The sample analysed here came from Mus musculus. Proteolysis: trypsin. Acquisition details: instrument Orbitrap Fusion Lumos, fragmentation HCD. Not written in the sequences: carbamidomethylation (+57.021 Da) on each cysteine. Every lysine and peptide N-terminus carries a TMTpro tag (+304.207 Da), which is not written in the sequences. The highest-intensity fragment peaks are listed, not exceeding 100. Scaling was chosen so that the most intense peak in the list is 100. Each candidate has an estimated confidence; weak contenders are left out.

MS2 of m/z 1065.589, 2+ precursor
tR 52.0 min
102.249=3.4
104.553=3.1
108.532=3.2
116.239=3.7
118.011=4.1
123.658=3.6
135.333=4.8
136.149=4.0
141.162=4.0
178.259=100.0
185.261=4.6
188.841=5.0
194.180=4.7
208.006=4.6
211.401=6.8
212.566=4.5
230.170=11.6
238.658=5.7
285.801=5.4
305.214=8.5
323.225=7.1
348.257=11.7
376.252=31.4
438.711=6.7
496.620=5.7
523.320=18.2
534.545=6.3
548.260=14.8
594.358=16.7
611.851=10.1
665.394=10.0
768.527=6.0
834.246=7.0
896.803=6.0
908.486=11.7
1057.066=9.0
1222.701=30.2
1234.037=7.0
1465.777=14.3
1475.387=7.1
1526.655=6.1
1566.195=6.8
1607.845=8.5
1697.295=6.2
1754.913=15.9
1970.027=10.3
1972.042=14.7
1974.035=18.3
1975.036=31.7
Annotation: 305.214 -> intact tag, 348.257 -> a1, 376.252 -> b1, 523.320 -> b2, 548.260 -> y4, 594.358 -> b3, 611.851 -> y7^2+, 665.394 -> b4, 908.486 -> b7, 1057.066 -> parent-NH3^2+, 1222.701 -> y7, 1465.777 -> y10, 1607.845 -> y12, 1754.913 -> y13
Call: AFAAGADIKEMQNR
How sure: 0.90
Close rivals: none
Molecular formula: C80[13C]14H154N22[15N]4O27S
Backbone bonds with an ion: 6 of 13
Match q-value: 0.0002
Observed mass: 2129.163 Da
Stretches of unproven order: G5-D7, I8-E10, M11-R14